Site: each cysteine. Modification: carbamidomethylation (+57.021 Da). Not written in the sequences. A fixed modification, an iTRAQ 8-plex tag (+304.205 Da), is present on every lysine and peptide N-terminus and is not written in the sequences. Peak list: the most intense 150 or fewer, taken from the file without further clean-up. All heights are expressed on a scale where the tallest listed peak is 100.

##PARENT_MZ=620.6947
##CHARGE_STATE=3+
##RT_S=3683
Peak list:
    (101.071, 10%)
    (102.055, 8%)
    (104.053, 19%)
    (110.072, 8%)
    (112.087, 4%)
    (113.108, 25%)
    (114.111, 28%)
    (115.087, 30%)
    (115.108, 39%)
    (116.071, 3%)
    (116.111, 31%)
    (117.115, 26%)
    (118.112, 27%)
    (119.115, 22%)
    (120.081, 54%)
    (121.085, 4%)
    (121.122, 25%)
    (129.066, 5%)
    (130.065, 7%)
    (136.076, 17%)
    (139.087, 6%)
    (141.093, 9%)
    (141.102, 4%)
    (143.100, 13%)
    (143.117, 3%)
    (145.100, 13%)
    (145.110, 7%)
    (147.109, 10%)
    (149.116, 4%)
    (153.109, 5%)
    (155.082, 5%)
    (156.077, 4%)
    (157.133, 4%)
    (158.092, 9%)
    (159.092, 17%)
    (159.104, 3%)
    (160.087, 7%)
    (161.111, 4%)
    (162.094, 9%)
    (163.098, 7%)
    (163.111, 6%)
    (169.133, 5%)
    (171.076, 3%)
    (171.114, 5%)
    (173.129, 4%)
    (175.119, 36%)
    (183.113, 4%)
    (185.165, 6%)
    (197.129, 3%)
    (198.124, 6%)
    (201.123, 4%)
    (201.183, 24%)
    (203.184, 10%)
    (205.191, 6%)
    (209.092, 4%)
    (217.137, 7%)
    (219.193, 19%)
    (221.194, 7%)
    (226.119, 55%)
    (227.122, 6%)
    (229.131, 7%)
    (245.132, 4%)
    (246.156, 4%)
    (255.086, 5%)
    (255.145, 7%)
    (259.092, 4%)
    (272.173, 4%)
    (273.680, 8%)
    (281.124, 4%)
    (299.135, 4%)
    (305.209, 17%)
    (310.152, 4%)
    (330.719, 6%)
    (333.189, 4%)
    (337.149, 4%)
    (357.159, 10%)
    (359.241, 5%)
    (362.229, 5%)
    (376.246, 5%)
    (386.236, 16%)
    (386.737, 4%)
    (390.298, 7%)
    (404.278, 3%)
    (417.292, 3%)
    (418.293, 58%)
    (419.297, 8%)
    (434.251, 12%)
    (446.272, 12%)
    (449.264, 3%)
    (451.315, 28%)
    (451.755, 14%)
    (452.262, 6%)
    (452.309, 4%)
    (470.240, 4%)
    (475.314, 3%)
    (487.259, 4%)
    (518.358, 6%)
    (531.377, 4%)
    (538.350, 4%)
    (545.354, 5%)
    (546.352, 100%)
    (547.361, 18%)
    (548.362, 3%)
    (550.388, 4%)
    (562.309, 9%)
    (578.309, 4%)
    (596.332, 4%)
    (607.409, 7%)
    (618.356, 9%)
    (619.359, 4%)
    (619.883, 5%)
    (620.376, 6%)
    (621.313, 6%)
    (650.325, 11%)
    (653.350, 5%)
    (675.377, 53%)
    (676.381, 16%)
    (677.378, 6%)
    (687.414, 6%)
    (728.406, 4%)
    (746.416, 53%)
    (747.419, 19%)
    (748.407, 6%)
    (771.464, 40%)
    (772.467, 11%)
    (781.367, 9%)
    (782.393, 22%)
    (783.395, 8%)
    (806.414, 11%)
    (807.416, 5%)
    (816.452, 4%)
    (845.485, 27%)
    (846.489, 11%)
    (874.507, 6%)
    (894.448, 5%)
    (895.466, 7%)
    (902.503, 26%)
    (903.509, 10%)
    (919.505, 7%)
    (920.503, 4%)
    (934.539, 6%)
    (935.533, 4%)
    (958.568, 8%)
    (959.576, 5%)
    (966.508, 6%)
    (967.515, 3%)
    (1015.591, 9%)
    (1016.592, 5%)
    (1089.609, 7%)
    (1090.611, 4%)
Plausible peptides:
1. IQPQMLVAGATSIAR | 99%
Modified residues: only the fixed ones
Formula: C74[13C]7H142N23[15N]O23S
Calculated mass: 1859.0606 Da
Mass error: +0.9 ppm
Share of listed intensity explained: 58%
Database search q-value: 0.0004
Protein's organism: Homo sapiens
Fragment ions: y1 +R (175.119), y2 +A (246.156), y3 +I (359.241), y4 +S (446.272), y6 +AT (618.356), y7 +G (675.377), y8 +A (746.416), y9 +V (845.485), y10 +L (958.568), y11 +M (1089.609), b1 +I (418.293), b2 +Q (546.352), b4 +PQ (771.464), b5 +M (902.503), b6 +L (1015.591), y1-NH3 (158.092), y2-NH3 (229.131), y8-H2O (728.406), a1 (390.298), a2 (518.358), a5 (874.507), int. AG (129.066), int. VA-CO (143.117), int. VA (171.114), int. SI-CO (173.129), int. SI-H2O (183.113), int. QP-CO (198.124), int. SI (201.123), int. ML-CO (217.137), int. QP (226.119), int. ML (245.132), int. PQM (357.159), int. PQML (470.240), immonium Q (101.071), immonium M (104.053), immonium R-NH3 (112.087), tag reporter (113.108), tag reporter (114.111), tag reporter (115.108), tag reporter (116.111), tag reporter (117.115), tag reporter (118.112), tag reporter (119.115), tag reporter (121.122), int. QP isotope (227.122), b1 isotope (419.297), b2 isotope (547.361), b2 2nd isotope (548.362), y6 isotope (619.359), y7 isotope (676.381), y7 2nd isotope (677.378), y8 isotope (747.419), b4 isotope (772.467), y9 isotope (846.489), b5 isotope (903.509), y10 isotope (959.576), b6 isotope (1016.592), y11 isotope (1090.611)

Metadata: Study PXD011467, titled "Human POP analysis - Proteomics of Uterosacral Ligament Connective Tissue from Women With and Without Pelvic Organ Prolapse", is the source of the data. Sample species: Homo sapiens. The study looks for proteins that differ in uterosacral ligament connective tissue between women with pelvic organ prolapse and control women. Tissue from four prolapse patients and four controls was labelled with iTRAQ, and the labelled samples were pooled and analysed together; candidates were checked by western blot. Experimental condition: material: uterosacral ligament connective tissue. Digestion was done with trypsin. Mass spectrometer used: Q Exactive.